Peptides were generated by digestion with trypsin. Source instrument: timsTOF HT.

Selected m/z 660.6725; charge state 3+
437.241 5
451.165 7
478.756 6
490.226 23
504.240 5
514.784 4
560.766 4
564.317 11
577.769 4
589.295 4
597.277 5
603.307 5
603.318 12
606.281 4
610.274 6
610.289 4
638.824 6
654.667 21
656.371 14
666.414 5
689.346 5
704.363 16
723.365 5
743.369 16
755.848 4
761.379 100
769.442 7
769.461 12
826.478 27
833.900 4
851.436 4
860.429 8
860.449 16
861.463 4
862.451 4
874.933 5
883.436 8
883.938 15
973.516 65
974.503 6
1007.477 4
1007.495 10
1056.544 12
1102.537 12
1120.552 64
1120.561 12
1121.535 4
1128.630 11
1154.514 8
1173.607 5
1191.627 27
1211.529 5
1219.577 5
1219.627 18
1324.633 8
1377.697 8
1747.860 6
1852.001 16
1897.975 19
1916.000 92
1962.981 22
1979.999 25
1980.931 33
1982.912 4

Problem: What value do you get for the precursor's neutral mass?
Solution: In daltons, 1978.996, from (m/z − 1.00728) × 3.

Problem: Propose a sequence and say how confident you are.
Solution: TIVRGELGM[Oxidation]M[Oxidation]VGTLEEGR
Conf.: firm, 99%

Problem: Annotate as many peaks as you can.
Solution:
ion	m/z
b9-NH3²⁺	478.756
y4	490.226
y9²⁺	504.240
y10²⁺	577.769
y16³⁺	589.295
y11-H2O²⁺	597.277
y5	603.307
y11²⁺	606.281
b12²⁺	638.824
precursor-H2O³⁺	654.667
b6	656.371
b13²⁺	689.346
y6	704.363
y7-H2O	743.369
y14²⁺	755.848
y7	761.379
b7	769.461
b8	826.478
y15²⁺	833.900
y16-CH4SO²⁺	851.436
y8	860.449
b16²⁺	874.933
y16²⁺	883.436
y16²⁺ iso1	883.938
b9	973.516
y9	1007.477
b10-H2O	1102.537
b10	1120.552
y10	1154.514
a11	1191.627
y11	1211.529
b11	1219.627
y12	1324.633
b13	1377.697
y16-H2O	1747.860
precursor	1979.999